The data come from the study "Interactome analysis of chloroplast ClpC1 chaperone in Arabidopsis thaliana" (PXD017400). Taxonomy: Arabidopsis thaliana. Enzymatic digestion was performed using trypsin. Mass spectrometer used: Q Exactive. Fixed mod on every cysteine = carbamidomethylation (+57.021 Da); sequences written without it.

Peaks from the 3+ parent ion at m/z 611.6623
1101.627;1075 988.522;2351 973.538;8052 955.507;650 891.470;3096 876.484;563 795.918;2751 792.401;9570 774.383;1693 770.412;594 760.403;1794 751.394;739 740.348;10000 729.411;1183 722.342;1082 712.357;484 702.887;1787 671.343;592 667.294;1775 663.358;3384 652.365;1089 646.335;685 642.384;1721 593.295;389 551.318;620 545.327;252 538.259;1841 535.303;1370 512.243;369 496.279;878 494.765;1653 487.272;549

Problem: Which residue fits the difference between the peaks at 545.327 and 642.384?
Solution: Taking the difference yields 97.057, in agreement with proline (P), residue mass 97.053.

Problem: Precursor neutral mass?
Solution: Multiplying (m/z − 1.00728) by 3 gives a neutral mass of 1831.965 Da.

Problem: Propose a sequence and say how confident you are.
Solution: ELADTTTKPFSPEIVGK (99%)

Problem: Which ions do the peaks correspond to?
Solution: {"y5": 545.327, "y6": 642.384, "y7": 729.411, "y8": 876.484, "y9": 973.538, "y9(2+)": 487.272, "y10": 1101.627, "y10(2+)": 551.318, "y12(2+)": 652.365, "y13(2+)": 702.887, "y14(2+)": 760.403, "y15(2+)": 795.918, "y9-H2O": 955.507, "y14-H2O(2+)": 751.394, "b5-H2O": 512.243, "int(PEIVG)": 496.279, "int(PFSPEI)": 671.343}

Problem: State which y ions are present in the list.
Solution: y5, y6, y7, y8, y9, y10, y12, y13, y14 and y15.

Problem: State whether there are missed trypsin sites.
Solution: Zero missed sites.